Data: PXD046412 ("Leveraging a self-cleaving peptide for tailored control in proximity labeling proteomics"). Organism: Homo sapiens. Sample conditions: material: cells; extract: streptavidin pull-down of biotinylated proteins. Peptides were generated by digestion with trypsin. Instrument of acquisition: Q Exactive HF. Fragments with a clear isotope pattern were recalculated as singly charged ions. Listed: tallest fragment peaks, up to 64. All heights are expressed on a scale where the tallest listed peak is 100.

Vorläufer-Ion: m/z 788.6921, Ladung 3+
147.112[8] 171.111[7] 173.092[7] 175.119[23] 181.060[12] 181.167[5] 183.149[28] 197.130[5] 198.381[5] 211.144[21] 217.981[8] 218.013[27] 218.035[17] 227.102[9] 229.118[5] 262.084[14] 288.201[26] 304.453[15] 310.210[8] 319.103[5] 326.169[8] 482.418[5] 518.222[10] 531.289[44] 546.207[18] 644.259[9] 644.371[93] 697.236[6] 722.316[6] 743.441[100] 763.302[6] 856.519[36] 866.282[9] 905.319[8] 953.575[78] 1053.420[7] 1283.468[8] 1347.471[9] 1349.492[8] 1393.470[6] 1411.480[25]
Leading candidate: NM(+15.99)FHPM(+15.99)DFEDDPLVLNEIR
How sure: 0.99
PTMs: oxidation on M2 and oxidation on M6
Elemental formula: C103H154N26O34S2
Monoisotopic mass: 2363.0562 Da
Error: -0.7 ppm
Intensity explained: 72%
Observed mass: 2363.054 Da
Residues whose order the peaks leave open: N1-M2, F3-H4, P5-D7, F8-D11, N16-E17
Fragment matches:
mz,ion
175.12,y1
183.15,internal-PL-CO
211.14,internal-PL
262.08,b2
288.20,y2
310.21,internal-PLV
326.17,internal-DPL
531.29,y4
546.21,b4
644.37,y5
697.24,b11-H2O^2
743.44,y6
856.52,y7
905.32,b7
953.58,y8
1393.47,b11-H2O
1411.48,b11